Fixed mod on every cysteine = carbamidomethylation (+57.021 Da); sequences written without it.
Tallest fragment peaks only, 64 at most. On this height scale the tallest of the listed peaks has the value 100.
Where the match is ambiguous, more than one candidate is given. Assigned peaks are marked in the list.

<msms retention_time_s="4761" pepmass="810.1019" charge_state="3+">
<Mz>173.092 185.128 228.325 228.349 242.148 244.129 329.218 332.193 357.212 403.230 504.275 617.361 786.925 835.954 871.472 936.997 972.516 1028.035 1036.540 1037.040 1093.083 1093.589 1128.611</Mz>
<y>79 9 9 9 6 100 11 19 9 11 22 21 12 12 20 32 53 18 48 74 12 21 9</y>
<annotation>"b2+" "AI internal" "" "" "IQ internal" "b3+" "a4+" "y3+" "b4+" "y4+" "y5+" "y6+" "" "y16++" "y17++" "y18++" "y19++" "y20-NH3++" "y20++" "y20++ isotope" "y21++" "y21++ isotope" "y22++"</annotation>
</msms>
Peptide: TAAIQAMAVAIREDADAILTANAK (90%)
Modifications: none; Calculated mass: 2427.2792 Da; Precursor mass error: +1.9 ppm; Backbone bonds with an ion: 11 of 23; Source protein: Gamma-glutamyl phosphate reductase (proA, Q9A2X6); Residues: 24-47; Observed mass: 2427.284 Da

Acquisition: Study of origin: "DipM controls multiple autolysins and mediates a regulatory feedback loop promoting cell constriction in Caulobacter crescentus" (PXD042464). Origin (species): Caulobacter vibrioides. Sample conditions: strain: NA1000 derivative; material: cells; extract: anti-FLAG co-immunoprecipitation after formaldehyde crosslinking. Proteins were proteolysed with trypsin. The fragmentation method was HCD, and the measurements were made on Q Exactive Plus.